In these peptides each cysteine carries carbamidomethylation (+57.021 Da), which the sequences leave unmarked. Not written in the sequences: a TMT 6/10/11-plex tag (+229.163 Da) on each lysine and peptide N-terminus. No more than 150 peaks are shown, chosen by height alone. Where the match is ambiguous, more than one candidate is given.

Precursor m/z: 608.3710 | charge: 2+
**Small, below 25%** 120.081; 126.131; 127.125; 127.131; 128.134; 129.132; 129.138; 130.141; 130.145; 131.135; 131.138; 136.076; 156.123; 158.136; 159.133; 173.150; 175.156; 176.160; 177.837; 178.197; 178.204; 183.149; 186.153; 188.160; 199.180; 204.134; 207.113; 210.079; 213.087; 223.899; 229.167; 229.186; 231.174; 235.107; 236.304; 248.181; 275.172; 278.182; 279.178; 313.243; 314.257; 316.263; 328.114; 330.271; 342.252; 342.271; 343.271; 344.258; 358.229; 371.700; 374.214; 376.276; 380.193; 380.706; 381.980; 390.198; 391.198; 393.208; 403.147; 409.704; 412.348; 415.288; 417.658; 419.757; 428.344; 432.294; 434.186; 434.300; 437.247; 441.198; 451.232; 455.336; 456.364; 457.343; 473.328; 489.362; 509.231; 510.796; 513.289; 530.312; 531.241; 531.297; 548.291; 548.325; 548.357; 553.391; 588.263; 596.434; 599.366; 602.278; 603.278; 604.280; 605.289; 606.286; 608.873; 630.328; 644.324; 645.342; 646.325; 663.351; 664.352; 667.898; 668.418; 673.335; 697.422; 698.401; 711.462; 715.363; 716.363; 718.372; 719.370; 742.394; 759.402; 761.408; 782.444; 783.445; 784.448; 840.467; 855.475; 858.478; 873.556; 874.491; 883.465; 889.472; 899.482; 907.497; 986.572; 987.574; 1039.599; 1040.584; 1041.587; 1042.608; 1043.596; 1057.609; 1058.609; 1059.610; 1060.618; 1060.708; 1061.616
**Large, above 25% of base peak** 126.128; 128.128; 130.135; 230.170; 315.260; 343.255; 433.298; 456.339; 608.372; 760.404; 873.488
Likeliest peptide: LLPDDGK
ID confidence: 75%
Interpreted peaks:
precursor²⁺	608.372
y(5)	760.404
b(1)	343.255
cleaved tag	230.170
y(2)	433.298
b(2)	456.339
reporter	130.135
reporter	128.128
reporter	126.128
y(6)	873.488
a(1)	315.260
y(3)	548.325
b(5)	783.445
reporter	130.141
reporter	129.132
reporter	131.138
reporter	128.134
reporter	129.138
reporter	127.131
reporter	127.125
a(2)	428.344
b(4)	668.418
y(4)	663.351
y(1)	376.276
y(5)+i	761.408
y(5)-H2O	742.394
y(5)²⁺	380.706
precursor²⁺+i	608.873
y(4)-NH3	646.325
b(6)	840.467
internal PDD	328.114
precursor-H2O²⁺	599.366
y(6)-H2O	855.475
internal PD	213.087
b(1)+i	344.258
y(3)-H2O	530.312
b(5)+i	784.448
y(6)+i	874.491
y(2)+i	434.300
internal LPDD	441.198
y(6)²⁺	437.247
b(2)+i	457.343
y(4)-H2O	645.342
cleaved tag+i	231.174
b(3)	553.391
y(5)-H2O²⁺	371.700
y(4)+i	664.352
a(1)+i	316.263
reporter	126.131
reporter	131.135
y(2)-H2O	415.288
y(3)-NH3	531.297
reporter	130.145

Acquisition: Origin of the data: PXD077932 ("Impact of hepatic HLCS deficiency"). Species sampled: Mus musculus. Experimental condition: run type: fraction series; material: liver; genotype: Hlcs floxed; time: 24 h fasted; tmt mix: eGFP-injected control and iCre-injected Hlcs liver knockout; fraction: 4. Protein digestion was performed with trypsin. Precursors were fragmented using HCD; instrument: Orbitrap Fusion Lumos.